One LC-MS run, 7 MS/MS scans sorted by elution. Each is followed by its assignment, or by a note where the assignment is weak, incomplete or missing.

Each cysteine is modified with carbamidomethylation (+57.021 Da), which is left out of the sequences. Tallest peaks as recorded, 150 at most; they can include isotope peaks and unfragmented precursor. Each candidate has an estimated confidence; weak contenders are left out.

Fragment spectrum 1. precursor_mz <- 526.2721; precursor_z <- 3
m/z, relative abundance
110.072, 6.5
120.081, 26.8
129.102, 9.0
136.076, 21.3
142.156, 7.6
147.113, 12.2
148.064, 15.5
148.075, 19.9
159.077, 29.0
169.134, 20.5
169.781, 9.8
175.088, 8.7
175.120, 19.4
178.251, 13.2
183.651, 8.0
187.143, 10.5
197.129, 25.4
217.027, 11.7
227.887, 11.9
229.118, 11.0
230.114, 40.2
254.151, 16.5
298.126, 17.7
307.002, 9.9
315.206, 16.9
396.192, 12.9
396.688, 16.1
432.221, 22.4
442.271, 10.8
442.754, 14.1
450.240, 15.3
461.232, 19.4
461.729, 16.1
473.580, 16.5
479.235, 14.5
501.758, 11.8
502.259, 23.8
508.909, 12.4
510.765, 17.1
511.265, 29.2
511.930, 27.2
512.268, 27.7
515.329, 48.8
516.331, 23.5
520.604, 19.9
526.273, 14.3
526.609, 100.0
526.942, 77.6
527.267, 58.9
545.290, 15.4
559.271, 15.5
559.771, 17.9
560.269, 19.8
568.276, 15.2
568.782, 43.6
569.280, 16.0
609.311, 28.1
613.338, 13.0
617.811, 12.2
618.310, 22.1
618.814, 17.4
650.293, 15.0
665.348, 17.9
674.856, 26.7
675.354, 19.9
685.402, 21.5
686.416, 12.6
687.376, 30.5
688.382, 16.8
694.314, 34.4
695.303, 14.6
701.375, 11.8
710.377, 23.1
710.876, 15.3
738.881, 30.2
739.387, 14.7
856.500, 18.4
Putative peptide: TGAIVDVPVGDGLLGR and a calcium ion in place of two protons (+37.947 Da), position not fixed by the fragments (confidence 0.90)
From protein: ATP synthase subunit alpha, mitochondrial (atp-1, Q9XXK1)
What each peak is: 159.077 (b2); 175.120 (y1); 230.114 (b3); 254.151 (int PVG); 442.271 (b5); 473.580 (y14+++); 515.329 (y5); 516.331 (y5 13C); 520.604 (parent-NH3+++); 526.273 (parent+++); 559.271 (y11-H2O++); 559.771 (y11-H2O++ 13C); 560.269 (y11-H2O++ 13C2); 568.276 (y11++); 613.338 (y6-NH3); 617.811 (y12++); 665.348 (y13-H2O++); 687.376 (y7); 688.382 (y7 13C); 694.314 (b7)

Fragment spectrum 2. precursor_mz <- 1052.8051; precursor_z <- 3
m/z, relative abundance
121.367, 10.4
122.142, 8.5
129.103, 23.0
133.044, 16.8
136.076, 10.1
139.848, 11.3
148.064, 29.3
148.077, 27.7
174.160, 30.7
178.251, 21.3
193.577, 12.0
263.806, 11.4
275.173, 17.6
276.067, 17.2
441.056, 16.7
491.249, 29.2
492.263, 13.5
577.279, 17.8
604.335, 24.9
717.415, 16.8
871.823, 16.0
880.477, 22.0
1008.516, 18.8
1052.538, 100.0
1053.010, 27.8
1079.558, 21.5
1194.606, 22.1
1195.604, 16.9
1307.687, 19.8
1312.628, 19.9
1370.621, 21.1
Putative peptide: SGICDENENMVTM(+15.99)HDVLDAQYLLDTQK at M+1 (confidence 0.45) / SGICDENENM(+15.99)VTMHDVLDAQYLLDTQK at M+1 (confidence 0.40)
From protein: Putative H/ACA ribonucleoprotein complex subunit 4 (dkc-1, O17919)
What each peak is (first sequence): 129.103 (y1-H2O); 133.044 (imm(C(cam))); 136.076 (imm(Y)); 275.173 (y2); 491.249 (y4); 604.335 (y5); 717.415 (y6); 880.477 (y7); 1079.558 (y9); 1194.606 (y10); 1195.604 (y10 13C); 1307.687 (y11)

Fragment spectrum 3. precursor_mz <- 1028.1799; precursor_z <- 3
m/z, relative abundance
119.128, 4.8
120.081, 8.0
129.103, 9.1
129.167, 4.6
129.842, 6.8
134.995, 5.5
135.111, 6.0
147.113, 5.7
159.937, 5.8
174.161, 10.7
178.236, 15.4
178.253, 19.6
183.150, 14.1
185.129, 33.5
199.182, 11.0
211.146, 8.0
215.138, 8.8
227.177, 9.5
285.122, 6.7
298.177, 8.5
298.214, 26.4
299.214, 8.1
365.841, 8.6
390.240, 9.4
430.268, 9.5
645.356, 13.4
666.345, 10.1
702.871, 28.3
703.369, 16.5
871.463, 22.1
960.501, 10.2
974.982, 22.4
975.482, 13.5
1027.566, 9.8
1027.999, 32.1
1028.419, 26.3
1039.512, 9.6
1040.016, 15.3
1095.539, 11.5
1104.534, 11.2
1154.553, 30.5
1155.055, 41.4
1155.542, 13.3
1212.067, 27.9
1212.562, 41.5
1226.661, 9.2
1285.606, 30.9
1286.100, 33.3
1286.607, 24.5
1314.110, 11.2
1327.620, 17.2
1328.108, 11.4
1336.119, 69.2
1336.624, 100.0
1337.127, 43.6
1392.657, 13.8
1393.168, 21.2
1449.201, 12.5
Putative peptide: LALITFDTEEGCVLDDRYVPSGNEVIR at M+1 (confidence 0.90)
Modifications: only the fixed ones
Elemental formula: C134H213N35O46S
From protein: Dimethylglycine dehydrogenase, mitochondrial (CELE_Y37E3.17, A0A486WWC6)
Order taken from the database: L1-A2, D7-E9, E10-D15, Y18-V19, S21-R27
What each peak is: 120.081 (imm(F)); 185.129 (b2); 199.182 (int LI-CO); 215.138 (int IT); 227.177 (int LI); 298.214 (b3); 645.356 (y11++); 702.871 (y12++); 703.369 (y12++ 13C); 871.463 (y8); 974.982 (b17++); 975.482 (b17++ 13C); 1039.512 (y18++); 1040.016 (y18++ 13C); 1154.553 (b20++); 1155.055 (b20++ 13C); 1212.067 (y21++); 1212.562 (y21++ 13C); 1285.606 (y22++); 1286.100 (y22++ 13C); 1286.607 (y22++ 13C2); 1327.620 (y23-NH3++); 1336.119 (y23++); 1336.624 (y23++ 13C); 1337.127 (y23++ 13C2); 1392.657 (y24++); 1393.168 (y24++ 13C); 1449.201 (y25++)

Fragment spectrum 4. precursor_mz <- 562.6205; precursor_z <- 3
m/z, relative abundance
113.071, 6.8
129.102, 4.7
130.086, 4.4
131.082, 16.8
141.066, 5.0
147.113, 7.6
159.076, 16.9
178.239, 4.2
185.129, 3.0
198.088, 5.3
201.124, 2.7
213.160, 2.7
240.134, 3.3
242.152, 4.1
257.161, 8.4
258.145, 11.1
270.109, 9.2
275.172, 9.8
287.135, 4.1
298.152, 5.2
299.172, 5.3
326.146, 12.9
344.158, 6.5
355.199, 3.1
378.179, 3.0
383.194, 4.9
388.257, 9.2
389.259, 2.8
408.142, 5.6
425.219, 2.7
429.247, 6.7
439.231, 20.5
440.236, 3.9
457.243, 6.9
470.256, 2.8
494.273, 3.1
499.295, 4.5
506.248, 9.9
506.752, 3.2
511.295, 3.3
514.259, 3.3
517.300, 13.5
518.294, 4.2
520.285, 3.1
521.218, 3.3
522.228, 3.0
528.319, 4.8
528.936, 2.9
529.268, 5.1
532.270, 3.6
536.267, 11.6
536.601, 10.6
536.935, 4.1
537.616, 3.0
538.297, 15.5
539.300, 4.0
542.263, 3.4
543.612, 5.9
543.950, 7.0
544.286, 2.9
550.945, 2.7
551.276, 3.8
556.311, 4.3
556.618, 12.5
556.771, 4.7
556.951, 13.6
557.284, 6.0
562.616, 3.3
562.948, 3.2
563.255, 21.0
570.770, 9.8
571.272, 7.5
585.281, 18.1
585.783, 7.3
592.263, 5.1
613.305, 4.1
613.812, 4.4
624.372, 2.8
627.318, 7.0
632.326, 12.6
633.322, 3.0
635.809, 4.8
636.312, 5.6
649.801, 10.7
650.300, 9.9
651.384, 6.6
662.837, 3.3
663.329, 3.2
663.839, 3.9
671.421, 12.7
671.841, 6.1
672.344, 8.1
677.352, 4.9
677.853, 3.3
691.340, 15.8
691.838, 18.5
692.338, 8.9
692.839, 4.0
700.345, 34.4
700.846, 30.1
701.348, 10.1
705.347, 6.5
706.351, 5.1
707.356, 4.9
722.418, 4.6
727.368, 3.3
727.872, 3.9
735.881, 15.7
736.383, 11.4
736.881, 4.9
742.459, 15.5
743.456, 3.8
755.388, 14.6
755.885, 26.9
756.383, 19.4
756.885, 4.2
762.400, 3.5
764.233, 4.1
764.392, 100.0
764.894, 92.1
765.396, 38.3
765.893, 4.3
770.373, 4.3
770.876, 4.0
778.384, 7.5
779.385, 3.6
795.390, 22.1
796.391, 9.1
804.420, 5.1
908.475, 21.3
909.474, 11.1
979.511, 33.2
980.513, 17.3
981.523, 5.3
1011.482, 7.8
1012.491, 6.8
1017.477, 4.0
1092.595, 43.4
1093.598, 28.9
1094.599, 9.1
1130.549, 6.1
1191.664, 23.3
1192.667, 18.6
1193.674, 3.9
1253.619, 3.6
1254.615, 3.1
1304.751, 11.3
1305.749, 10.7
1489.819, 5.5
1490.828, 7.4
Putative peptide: no confident match

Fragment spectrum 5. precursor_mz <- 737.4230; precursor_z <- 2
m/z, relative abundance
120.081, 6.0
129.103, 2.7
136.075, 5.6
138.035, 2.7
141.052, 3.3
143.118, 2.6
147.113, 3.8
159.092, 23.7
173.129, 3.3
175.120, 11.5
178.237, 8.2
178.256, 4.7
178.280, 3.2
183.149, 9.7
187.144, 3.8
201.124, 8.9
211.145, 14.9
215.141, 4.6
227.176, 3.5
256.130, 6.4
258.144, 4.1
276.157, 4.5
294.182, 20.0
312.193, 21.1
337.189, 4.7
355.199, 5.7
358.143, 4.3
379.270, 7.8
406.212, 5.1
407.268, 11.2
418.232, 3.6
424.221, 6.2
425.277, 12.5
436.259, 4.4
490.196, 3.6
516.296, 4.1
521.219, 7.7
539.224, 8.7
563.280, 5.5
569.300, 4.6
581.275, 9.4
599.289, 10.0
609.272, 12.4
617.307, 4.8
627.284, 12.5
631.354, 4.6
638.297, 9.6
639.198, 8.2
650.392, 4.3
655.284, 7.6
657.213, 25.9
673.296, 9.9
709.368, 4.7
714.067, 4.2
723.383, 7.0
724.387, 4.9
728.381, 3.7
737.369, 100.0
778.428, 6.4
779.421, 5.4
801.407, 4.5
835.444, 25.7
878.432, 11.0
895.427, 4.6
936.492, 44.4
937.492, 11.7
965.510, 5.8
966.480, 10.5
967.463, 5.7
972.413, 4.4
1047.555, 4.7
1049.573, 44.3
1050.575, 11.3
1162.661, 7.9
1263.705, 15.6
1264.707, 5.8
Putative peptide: (+26.02)-LATILTGFQSQIR (confidence 0.80) / another sequence or form (confidence 0.20)
What each peak is: 120.081 (imm(F)); 175.120 (y1); 183.149 (a2); 187.144 (int TI-CO); 211.145 (b2); 215.141 (int TI); 227.176 (int IL); 294.182 (b3-H2O); 312.193 (b3); 407.268 (b4-H2O); 425.277 (b4); 631.354 (y5); 778.428 (y6); 835.444 (y7); 936.492 (y8); 937.492 (y8 13C); 1049.573 (y9); 1050.575 (y9 13C); 1162.661 (y10); 1263.705 (y11); 1264.707 (y11 13C)

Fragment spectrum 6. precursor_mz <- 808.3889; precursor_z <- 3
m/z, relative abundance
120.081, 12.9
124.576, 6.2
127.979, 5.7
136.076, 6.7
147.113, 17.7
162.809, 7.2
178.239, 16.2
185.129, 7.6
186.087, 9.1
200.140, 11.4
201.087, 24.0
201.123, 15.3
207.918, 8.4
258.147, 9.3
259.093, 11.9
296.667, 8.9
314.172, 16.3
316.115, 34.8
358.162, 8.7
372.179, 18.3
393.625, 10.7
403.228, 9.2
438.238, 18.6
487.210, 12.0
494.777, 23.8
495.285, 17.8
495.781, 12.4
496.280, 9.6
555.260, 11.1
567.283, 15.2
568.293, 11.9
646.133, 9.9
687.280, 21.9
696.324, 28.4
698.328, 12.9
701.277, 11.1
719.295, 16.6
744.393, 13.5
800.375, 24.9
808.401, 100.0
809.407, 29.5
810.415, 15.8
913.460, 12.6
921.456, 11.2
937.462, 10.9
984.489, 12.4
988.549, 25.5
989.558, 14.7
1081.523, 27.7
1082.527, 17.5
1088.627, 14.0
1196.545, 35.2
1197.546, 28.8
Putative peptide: AEDIEEILAEIDGSQIEEYQK at M+1 (confidence 0.99)
Modifications: none
Elemental formula: C104H164N24O42
From protein: EF-hand domain-containing protein (pat-10, G5EF37)
Order taken from the database: A1-E2, I4-E6, E10-I11, G13-S14, Q15-I16, Y19-Q20
What each peak is: 136.076 (imm(Y)); 147.113 (y1); 185.129 (int LA); 201.087 (b2); 258.147 (y2-NH3); 259.093 (int EE); 314.172 (int LAE); 316.115 (b3); 358.162 (int EDI); 372.179 (int IEE); 438.238 (y3); 567.283 (y4); 687.280 (b6); 696.324 (y5); 800.375 (b7); 913.460 (b8); 937.462 (y7); 984.489 (b9); 1081.523 (y9); 1082.527 (y9 13C); 1196.545 (y10); 1197.546 (y10 13C)

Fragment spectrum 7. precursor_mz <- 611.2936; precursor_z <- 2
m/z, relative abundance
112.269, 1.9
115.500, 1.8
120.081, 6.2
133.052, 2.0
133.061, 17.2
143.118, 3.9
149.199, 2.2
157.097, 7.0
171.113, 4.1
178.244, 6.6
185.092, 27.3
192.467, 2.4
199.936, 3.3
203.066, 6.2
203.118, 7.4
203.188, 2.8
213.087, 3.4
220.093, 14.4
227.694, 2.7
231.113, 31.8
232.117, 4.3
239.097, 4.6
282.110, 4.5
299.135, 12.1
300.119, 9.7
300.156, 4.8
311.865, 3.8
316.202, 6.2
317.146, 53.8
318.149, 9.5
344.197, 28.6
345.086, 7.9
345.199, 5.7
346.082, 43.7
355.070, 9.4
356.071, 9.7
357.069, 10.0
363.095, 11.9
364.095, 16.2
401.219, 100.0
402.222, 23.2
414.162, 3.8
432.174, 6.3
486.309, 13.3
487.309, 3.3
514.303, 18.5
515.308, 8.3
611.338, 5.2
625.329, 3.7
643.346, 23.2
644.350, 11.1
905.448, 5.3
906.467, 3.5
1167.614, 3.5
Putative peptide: (+26.02)-FGLGLEFDPSN (confidence 0.90)
Modifications: an acetaldehyde adduct on the N-terminus
From protein: Probable voltage-dependent anion-selective channel (vdac-1, Q21752)
Order taken from the database: F1-G2
What each peak is: 120.081 (imm(F)); 133.061 (y1); 143.118 (int GL-CO); 157.097 (int PS-CO); 171.113 (int GL); 185.092 (int PS); 203.066 (y2-NH3); 203.118 (a2); 213.087 (int DP); 220.093 (y2); 231.113 (b2); 232.117 (b2 13C); 299.135 (y3-H2O); 300.119 (y3-NH3); 300.156 (int GLE); 316.202 (a3); 317.146 (y3); 318.149 (y3 13C); 344.197 (b3); 345.199 (b3 13C); 401.219 (b4); 402.222 (b4 13C); 414.162 (y4-H2O); 432.174 (y4); 486.309 (a5); 487.309 (a5 13C); 514.303 (b5); 515.308 (b5 13C); 625.329 (b6-H2O); 643.346 (b6); 644.350 (b6 13C); 905.448 (b8)

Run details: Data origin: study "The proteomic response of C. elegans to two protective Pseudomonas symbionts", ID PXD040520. organism=Caenorhabditis elegans. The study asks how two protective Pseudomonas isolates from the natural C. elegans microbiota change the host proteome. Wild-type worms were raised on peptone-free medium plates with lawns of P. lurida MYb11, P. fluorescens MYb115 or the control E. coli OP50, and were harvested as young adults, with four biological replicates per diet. Recorded for this sample: material: whole body; genotype: wild type; treatment: Escherichia coli OP50 (control); time: 12 h post L4 (young adult); medium: peptone-free medium plates. The proteins were cleaved with trypsin. Instrument: Orbitrap Fusion Lumos (fragmentation by HCD).